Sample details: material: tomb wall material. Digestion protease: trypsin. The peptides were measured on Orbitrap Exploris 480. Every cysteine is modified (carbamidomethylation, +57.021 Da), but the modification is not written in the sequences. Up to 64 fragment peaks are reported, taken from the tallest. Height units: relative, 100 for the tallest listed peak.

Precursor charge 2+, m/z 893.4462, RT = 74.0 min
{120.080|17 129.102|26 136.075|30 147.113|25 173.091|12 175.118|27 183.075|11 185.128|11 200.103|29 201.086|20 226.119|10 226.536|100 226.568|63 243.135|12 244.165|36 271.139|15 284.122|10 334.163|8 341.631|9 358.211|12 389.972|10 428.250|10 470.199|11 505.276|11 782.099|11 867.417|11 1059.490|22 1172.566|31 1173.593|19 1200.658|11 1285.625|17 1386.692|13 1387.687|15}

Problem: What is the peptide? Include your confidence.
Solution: EAAQTLLNNYYFNPK
Reliability: 0.99

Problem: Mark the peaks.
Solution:
  244.165 y2
  1172.566 y9
  136.075 imm(Y)
  129.102 y1-H2O
  147.113 y1
  1059.490 y8
  201.086 b2
  120.080 imm(F)
  271.139 AAQ internal
  1387.687 y11 isotope
  1386.692 y11
  358.211 y3
  173.091 a2
  505.276 y4
  183.075 b2-H2O

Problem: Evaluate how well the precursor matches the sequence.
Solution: Error +2.5 ppm vs. calculated m/z 893.4440.

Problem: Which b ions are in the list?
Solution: b2.

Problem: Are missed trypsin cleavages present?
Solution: Count: 0.